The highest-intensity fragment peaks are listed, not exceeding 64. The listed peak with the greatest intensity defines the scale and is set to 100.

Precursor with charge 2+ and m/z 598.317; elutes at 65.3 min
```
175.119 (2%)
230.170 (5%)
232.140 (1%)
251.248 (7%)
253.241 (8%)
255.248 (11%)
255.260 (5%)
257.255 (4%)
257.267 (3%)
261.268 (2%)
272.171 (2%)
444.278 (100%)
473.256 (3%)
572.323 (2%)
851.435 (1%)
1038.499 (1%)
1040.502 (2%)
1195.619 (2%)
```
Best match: (+229.16)-DGAVQSFSR
Match confidence: fairly confident
Elemental formula: C48[13C]4H83N14[15N]O17
Intensity explained: 9%
Cleavages seen: 4 of 8
Source protein: Small ribosomal subunit protein uS5m (A0A3Q2E809)
Species: Cyprinodon variegatus
Observed mass: 1194.619 Da
Order not shown by the fragments: G2-A3, Q5-S8
Matched peaks: 230.170 whole tag | 473.256 b3 | 175.119 y1 | 1195.619 p | 572.323 b4 | 851.435 y8

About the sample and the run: The sample material stems from Cyprinodon variegatus. Conditions of this sample: run type: fraction series; material: liver; sex: male; TMT mix: 5 ethinyl estradiol 100 ng/L pools and 5 solvent control (DMSO) pools; time: 7 days exposure. Digested with trypsin. Data were collected on LTQ Orbitrap Elite.